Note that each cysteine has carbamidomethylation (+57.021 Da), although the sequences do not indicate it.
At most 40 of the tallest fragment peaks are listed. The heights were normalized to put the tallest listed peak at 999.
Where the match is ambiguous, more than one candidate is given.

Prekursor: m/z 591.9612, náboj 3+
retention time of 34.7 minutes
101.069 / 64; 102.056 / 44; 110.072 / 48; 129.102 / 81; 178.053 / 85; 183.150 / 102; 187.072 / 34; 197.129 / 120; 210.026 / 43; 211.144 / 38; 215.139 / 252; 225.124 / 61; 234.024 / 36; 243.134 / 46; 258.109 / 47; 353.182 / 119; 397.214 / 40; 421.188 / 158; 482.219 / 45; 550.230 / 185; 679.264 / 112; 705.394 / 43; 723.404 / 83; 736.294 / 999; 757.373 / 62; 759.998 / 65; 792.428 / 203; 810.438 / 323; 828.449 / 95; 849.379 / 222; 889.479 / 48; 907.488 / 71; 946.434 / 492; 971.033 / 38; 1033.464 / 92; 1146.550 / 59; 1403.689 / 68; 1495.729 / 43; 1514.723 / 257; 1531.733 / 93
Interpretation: ELQEKLSPLGEEMRD
Certainty: 99%
Modified residues: none; Precursor mass error: +0.2 ppm; Cleavages seen: 9 of 14; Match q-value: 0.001; From protein: Apolipoprotein A-I (APOA1, P02647); Observed mass: 1772.862 Da
Ions assigned: a1 at 102.056, internal-PL-CO at 183.150, internal-GE at 187.072, internal-PL at 211.144, a2 at 215.139, b2-H2O at 225.124, b2 at 243.134, internal-QE at 258.109, b3-H2O at 353.182, y3 at 421.188, y4 at 550.230, b6-H2O at 723.404, y6 at 736.294, y13-H2O 2+ at 757.373, b7-H2O at 810.438, b7 at 828.449, y7 at 849.379, b8-H2O at 907.488, y8 at 946.434, y9 at 1033.464, y10 at 1146.550, y12 at 1403.689, y13-NH3 at 1514.723, y13 at 1531.733

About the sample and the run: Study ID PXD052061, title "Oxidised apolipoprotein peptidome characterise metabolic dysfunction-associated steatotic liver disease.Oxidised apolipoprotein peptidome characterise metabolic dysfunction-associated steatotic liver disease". The sample was sourced from Homo sapiens. Recorded for this sample: material: serum. A protease was not used on the sample before the peptides were measured. The mass spectrometer used for acquisition was Q Exactive.